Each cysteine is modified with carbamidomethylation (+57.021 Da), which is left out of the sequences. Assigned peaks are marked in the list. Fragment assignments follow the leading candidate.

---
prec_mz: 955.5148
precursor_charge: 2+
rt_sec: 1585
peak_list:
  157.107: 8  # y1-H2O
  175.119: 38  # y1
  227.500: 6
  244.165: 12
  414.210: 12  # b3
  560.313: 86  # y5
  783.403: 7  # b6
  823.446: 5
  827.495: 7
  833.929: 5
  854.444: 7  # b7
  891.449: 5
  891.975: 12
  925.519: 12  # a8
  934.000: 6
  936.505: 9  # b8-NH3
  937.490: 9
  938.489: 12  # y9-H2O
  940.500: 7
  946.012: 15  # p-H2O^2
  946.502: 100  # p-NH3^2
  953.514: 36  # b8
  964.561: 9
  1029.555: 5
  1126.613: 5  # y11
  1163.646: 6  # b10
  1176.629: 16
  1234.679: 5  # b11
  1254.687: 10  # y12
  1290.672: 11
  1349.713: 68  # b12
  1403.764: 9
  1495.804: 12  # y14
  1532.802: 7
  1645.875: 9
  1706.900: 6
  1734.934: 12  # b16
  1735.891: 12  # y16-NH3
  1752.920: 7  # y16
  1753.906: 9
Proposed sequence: RQEQIQAVPLADSQAVR with an M+1 precursor, probable
Modified residues: none
Elemental formula: C80H137N27O27
Calculated monoisotopic mass: 1908.0177 Da
Cleavages seen: 10 of 16
Precursor neutral mass: 1909.015 Da (M+1 peak)
Order not shown by the fragments: Q2-E3, Q4-I5, P9-L10, S13-V16

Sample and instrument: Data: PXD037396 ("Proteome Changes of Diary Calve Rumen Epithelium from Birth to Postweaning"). The sample was obtained from Bos taurus. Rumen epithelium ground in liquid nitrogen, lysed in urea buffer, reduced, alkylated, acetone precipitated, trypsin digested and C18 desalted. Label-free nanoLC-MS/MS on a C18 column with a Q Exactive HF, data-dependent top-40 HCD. Sample details: strain: Holstein; material: rumen epithelium. Proteins were cut into peptides with trypsin. Precursors were fragmented using HCD; instrument: Q Exactive HF.